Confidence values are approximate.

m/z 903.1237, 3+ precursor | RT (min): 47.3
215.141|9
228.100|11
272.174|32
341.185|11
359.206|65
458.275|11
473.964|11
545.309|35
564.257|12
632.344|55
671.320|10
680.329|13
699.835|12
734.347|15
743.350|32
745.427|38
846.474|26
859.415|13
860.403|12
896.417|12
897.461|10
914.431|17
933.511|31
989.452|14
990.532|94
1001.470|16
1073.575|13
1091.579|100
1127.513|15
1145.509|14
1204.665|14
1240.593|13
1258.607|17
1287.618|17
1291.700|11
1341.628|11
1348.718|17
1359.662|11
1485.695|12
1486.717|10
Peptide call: STTAESHSLSGSLTGSLTGSTLSSVSPR (0.99)
Mods: none; Theoretical neutral mass: 2706.3308 Da; Share of listed intensity explained: 87%; From protein: 5'-AMP-activated protein kinase catalytic subunit alpha-2 (PRKAA2, P54646); Precursor neutral mass: 2706.349 Da; Residues whose order the peaks leave open: S1-L9, G11-S12, P27-R28
Assignments: y11 at 1091.579, y10 at 990.532, y3 at 359.206, y6 at 632.344, y7 at 745.427, y5 at 545.309, y2 at 272.174, b16-H2O^2 at 743.350, y9 at 933.511, y8 at 846.474, b13 at 1258.607, b9 at 914.431, y14 at 1348.718, b10 at 1001.470, b12-H2O at 1127.513, y12 at 1204.665, b12 at 1145.509, b13-H2O at 1240.593, y11-H2O at 1073.575, b18^2 at 859.415, b14^2 at 680.329, b12-H2O^2 at 564.257, b15-H2O^2 at 699.835, b9-H2O at 896.417, b16-H2O at 1485.695, y13 at 1291.700, y4 at 458.275, b14 at 1359.662, b14-H2O at 1341.628, b14-H2O^2 at 671.320, int LT at 215.141

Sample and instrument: Organism: Homo sapiens. Fragment ions were generated by HCD.